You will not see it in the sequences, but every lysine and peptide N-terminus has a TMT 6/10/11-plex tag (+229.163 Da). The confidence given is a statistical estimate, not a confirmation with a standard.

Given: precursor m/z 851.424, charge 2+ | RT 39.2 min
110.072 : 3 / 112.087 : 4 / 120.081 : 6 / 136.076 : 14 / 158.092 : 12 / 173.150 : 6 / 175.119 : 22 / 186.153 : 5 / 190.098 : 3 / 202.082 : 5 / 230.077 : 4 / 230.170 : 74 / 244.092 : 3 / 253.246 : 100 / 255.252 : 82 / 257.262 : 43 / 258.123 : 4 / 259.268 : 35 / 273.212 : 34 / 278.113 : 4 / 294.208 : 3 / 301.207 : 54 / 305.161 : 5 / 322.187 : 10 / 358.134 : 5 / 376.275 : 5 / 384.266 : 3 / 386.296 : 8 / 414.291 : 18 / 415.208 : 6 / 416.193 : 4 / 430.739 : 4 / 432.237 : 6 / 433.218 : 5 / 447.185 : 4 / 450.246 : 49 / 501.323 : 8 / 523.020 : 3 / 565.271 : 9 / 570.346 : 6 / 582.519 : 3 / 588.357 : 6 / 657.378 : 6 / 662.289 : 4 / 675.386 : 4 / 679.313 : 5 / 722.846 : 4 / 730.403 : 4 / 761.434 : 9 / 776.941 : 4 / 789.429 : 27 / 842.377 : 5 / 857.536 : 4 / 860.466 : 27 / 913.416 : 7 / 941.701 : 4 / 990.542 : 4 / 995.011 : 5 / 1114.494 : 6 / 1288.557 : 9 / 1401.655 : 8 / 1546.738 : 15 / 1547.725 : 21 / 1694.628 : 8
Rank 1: AISSSNAYNDQFR (prob. 99%)
Modified residues: only the fixed ones | Formula: C70[13C]4H113N20[15N]O25 | Calculated mass: 1700.8321 Da | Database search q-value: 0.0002 | Source protein: Transaldolase (KIW84_036279, A0A9D5B6T3) | Position in protein: 126-138 | Precursor neutral mass: 1700.833 Da | Order not fixed by the main ion series: none
Ions assigned:
mz,ion
112.087,Imm-R-NH3
120.081,Imm-F
136.076,Imm-Y
158.092,y1-NH3
175.119,y1
202.082,int. SN
230.077,int. ND
230.170,intact tag
244.092,int. DQ
273.212,a1
278.113,int. YN
301.207,b1
305.161,y2-NH3
322.187,y2
358.134,int. NDQ
386.296,a2
414.291,b2
432.237,y3-H2O
433.218,y3-NH3
450.246,y3
501.323,b3
565.271,y4
570.346,b4-H2O
588.357,b4
657.378,b5-H2O
662.289,y5-NH3
675.386,b5
679.313,y5
761.434,a6
789.429,b6
842.377,y6
860.466,b7
913.416,y7
1114.494,y9
1288.557,y11

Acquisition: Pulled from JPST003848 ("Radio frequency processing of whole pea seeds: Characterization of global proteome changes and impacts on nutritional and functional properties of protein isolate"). Sample source (organism): Lathyrus oleraceus subsp. oleraceus. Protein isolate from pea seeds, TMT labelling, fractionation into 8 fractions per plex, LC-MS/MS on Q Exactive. The sample: material: seed protein isolate. The peptides result from digestion with trypsin. Measured on Q Exactive.